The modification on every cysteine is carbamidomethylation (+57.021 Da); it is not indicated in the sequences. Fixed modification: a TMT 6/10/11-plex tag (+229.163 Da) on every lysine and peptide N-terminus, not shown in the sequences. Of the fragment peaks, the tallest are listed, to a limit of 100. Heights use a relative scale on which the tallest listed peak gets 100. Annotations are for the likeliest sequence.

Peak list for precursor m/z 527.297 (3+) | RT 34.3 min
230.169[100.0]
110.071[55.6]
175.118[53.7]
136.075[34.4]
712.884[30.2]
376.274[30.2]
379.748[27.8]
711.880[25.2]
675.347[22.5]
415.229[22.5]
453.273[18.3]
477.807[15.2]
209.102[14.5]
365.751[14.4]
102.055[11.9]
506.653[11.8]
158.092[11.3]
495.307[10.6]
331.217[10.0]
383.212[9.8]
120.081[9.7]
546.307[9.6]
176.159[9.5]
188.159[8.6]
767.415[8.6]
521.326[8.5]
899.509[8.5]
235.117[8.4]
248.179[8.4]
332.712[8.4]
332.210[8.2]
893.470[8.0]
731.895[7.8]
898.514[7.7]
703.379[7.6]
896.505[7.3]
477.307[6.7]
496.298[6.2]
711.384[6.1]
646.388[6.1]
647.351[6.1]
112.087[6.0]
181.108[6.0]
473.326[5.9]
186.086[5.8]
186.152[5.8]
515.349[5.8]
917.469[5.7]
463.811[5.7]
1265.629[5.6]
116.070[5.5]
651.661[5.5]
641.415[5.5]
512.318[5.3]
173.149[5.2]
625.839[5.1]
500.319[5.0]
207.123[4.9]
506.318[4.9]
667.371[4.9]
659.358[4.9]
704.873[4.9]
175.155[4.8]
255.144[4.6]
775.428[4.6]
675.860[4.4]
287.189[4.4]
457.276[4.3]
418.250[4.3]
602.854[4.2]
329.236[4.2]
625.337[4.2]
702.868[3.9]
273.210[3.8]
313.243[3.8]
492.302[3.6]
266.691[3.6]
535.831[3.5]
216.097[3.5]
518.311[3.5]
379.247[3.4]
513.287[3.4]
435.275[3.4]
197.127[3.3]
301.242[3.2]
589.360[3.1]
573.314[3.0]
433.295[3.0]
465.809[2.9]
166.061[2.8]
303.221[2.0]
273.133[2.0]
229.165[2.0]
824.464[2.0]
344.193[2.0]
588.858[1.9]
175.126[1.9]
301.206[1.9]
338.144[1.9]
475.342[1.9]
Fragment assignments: y1 +R = 175.118; y2(2+) +K = 266.691; y3(2+) +M = 332.210; y5(2+) +IQ[+0.9840] = 453.273; y8(2+) +SQE = 625.337; b1 +T = 331.217; b2 +S = 418.250; b3 +Q = 546.307; b4 +E = 675.347; b6 +IQ[+0.9840] = 917.469; y1-NH3 = 158.092; y2-NH3 = 515.349; y3-NH3 = 646.388; y4-NH3 = 775.428; y7-NH3(2+) = 573.314; a1 = 303.221; a3 = 518.311; a4 = 647.351; Imm-E = 102.055; Imm-R-NH3 = 112.087; intact tag = 230.169; y8(2+) iso1 = 625.839
Possible sequences: {"TSQEIQ[+0.9840]MKR": 0.50, "TSQELQ[+0.9840]MKR": 0.50}
Precursor neutral mass: 1578.869 Da

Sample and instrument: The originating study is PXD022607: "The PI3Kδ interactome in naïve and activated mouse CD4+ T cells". The sample under study is from Mus musculus. Sample details: material: CD4+ T cell blasts; extract: streptavidin affinity purification; mixed: p110δ-AviTag vs control pull-down, unstimulated vs TCR-stimulated. Digested with trypsin. MS/MS on Q Exactive Plus, fragmentation by HCD.